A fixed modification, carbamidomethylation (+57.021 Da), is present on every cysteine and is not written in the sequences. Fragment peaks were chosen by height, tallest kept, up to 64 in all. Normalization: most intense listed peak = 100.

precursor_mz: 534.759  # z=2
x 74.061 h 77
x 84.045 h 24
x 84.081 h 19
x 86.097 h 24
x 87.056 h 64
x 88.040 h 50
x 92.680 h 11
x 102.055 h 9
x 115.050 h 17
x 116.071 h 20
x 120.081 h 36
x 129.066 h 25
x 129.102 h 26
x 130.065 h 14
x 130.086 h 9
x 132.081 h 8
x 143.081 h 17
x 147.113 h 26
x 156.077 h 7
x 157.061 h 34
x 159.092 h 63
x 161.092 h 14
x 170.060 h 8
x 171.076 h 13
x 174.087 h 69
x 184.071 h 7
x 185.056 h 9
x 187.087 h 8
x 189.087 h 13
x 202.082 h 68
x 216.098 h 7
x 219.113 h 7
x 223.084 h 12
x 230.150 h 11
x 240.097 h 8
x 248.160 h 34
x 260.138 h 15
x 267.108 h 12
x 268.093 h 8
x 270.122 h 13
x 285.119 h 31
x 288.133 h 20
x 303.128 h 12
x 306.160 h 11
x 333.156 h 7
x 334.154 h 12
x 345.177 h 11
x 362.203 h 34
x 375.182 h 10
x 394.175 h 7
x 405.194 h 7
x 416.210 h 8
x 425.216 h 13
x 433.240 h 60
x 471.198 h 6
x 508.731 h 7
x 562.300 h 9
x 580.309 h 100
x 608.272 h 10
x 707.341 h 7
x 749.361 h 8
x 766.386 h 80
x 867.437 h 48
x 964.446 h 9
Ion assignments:
147.113	y1
248.160	y2
362.203	y3
433.240	y4
580.309	y5
766.386	y6
867.437	y7
202.082	b2
303.128	b3
129.102	y1-18
130.086	y1-17
230.150	y2-18
345.177	y3-17
416.210	y4-17
562.300	y5-18
749.361	y6-17
375.182	y6-17^2
425.216	y7-18^2
184.071	b2-18
185.056	b2-17
285.119	b3-18
471.198	b4-18
87.056	a1
174.087	a2
161.092	int ST-28
171.076	int ST-18
189.087	int ST
216.098	int NT
219.113	int FA
260.138	int TW-28
270.122	int TW-18
288.133	int TW
306.160	int WF-28
333.156	int FAN
334.154	int WF
405.194	int WFA
74.061	immonium T
84.081	immonium K-17
120.081	immonium F
159.092	immonium W
Sequence: NSTWFANTK
Certainty: confident
Elemental formula: C48H69N13O15 | Cleavages seen: 7 of 8 | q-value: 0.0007 | Measured neutral mass: 1067.503 Da

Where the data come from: Sample conditions: method: data-dependent acquisition. Digestion enzyme: trypsin. Fragmentation: HCD.